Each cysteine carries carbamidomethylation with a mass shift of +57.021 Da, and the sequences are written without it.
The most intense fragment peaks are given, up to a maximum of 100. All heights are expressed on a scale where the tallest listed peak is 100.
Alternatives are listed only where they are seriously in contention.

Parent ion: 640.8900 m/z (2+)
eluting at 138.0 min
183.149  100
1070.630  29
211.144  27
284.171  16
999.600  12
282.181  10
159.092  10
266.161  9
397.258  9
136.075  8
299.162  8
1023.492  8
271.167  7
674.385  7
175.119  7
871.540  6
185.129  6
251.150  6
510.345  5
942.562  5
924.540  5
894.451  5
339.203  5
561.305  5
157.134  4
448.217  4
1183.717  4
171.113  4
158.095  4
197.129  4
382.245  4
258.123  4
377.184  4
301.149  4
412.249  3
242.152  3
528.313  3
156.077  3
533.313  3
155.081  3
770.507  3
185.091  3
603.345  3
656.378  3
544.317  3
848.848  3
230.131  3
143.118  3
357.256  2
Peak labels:
* 284.171 = y2
* 397.258 = y3
* 510.345 = y4
* 871.540 = y7
* 942.562 = y8
* 999.600 = y9
* 1070.630 = y10
* 1183.717 = y11
* 211.144 = b2
* 282.181 = b3
* 339.203 = b4
* 266.161 = y2-H2O
* 183.149 = a2
* 157.134 = int(IA-CO)
* 185.129 = int(IA)
* 242.152 = int(IAG)
* 251.150 = int(LH)
* 301.149 = int(AGAT)
* 377.184 = int(GATF)
Peptide: PIAGATFILLHK
P(correct): 0.99
Other possibilities: -
Modified residues: none; Chemical formula: C62H101N15O14; Precursor mass error: +0.2 ppm; Share of listed intensity explained: 66%; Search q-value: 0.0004; Protein match: Phosphate-binding protein PstS (pstS, Q1LLB2); Protein positions: 273-284; Precursor neutral mass: 1279.765 Da

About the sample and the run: The sample comes from Cupriavidus metallidurans CH34. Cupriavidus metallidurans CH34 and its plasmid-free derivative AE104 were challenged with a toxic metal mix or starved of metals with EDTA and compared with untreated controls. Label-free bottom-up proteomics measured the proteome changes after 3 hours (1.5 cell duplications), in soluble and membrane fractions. The sample: medium: Tris-buffered mineral salt medium with sodium gluconate. Digestion was done with trypsin. Instrument: Orbitrap Exploris 480, HCD.